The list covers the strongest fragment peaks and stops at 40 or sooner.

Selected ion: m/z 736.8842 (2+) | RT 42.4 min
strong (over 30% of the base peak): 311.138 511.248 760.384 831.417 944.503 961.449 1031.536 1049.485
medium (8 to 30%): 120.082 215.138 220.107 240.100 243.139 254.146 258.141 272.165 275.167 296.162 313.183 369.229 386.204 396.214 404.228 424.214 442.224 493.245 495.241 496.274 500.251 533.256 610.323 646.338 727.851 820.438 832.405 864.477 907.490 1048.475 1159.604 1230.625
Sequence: ELAQSLANLEEQK (99%)
Mods: none
Elemental formula: C62H105N17O24
Monoisotopic mass: 1471.7518 Da
Precursor mass error: +1.4 ppm
Cleavages seen: 9 of 12
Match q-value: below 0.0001
Observed mass: 1471.754 Da
Peaks accounted for: 831.417 [y7], 1031.536 [y9], 760.384 [y6], 511.248 [b5-H2O], 944.503 [y8], 215.138 [a2], 424.214 [b4-H2O], 1159.604 [y10], 442.224 [b4], 533.256 [y4], 386.204 [y3-H2O], 646.338 [y5], 1230.625 [y11], 296.162 [b3-H2O], 243.139 [b2], 258.141 [y2-NH3], 275.167 [y2]

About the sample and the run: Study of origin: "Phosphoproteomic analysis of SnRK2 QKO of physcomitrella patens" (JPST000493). Recorded for this sample: organism: Physcomitrella patens. Proteins were subjected to digestion with trypsin. Mass spectrometer: TripleTOF 5600.